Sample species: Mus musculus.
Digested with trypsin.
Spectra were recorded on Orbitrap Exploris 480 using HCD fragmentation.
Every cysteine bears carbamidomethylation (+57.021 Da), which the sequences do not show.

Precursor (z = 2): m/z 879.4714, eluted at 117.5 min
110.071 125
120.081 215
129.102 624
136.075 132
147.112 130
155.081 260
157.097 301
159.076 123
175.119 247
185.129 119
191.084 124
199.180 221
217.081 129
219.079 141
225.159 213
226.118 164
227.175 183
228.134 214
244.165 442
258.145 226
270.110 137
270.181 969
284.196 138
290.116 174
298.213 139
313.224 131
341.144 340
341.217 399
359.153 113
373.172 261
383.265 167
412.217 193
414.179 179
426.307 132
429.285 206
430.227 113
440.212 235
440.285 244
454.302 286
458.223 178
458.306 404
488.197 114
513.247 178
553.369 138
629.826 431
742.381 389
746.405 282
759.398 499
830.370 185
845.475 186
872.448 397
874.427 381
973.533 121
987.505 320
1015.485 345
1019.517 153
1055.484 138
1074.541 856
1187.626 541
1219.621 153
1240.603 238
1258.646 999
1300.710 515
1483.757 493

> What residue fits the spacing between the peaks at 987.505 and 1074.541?
Between the peaks lies a gap of 87.036, matching serine (S), for which the residue mass is 87.032.

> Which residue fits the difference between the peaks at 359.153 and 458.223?
The interval measures 99.070 and matches valine (V), residue mass 99.068.

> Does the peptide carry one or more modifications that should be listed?
No reportable modification.

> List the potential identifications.
1) EATGVLLSIDGEDGIIR [0.99]

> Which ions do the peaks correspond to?
175.12 -> y1, 258.15 -> int TGV, 270.18 -> int GVL, 284.20 -> int GII, 341.14 -> b4-H2O, 359.15 -> b4, 373.17 -> int SIDG, 383.27 -> int GVLL, 430.23 -> a5, 440.21 -> b5-H2O, 458.22 -> b5, 458.31 -> y4, 742.38 -> y7-NH3, 759.40 -> y7, 874.43 -> y8, 987.51 -> y9, 1074.54 -> y10, 1187.63 -> y11, 1300.71 -> y12